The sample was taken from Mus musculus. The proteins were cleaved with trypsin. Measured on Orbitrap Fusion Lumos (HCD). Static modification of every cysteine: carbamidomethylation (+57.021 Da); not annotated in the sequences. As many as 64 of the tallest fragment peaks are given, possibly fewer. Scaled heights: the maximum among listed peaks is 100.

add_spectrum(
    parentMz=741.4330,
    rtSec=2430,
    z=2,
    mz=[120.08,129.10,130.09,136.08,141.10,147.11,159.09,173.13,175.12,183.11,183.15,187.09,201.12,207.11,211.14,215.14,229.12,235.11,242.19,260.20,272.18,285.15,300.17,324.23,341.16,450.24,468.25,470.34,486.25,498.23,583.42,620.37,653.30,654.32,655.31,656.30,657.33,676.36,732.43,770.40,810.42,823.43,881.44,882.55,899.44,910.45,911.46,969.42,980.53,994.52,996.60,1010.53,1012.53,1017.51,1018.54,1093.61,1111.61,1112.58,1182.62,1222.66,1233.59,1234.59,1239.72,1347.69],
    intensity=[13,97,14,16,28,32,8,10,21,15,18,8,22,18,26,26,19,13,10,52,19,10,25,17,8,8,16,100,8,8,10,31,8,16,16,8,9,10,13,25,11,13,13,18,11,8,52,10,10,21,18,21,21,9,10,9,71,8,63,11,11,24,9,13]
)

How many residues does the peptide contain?
Length: 13 residues.

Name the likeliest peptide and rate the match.
ELKDNGELLPILK
Estimated confidence: almost certain, 99%
Lower-ranked matches: n/a

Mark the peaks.
129.10 y(1)-H2O | 130.09 y(1)-NH3 | 147.11 y(1) | 215.14 a(2) | 242.19 y(2)-H2O | 260.20 y(2) | 324.23 int(LLP) | 468.25 b(4)-H2O | 470.34 y(4) | 486.25 b(4) | 583.42 y(5) | 620.37 y(11)^2+ | 657.33 b(6) | 732.43 p-H2O^2+ | 881.44 b(8)-H2O | 899.44 b(8) | 994.52 b(9)-H2O | 996.60 y(9) | 1012.53 b(9) | 1093.61 y(10)-H2O | 1222.66 b(11) | 1239.72 y(11)
Apparently also in the isolation window: LDETGNLMISEGHFASETIR, charge 3, m/z 740.69; its peaks: 175.12 y(1) | 229.12 b(2) | 676.36 y(6) | 823.43 y(7) | 1017.51 y(9) | 1233.59 y(11)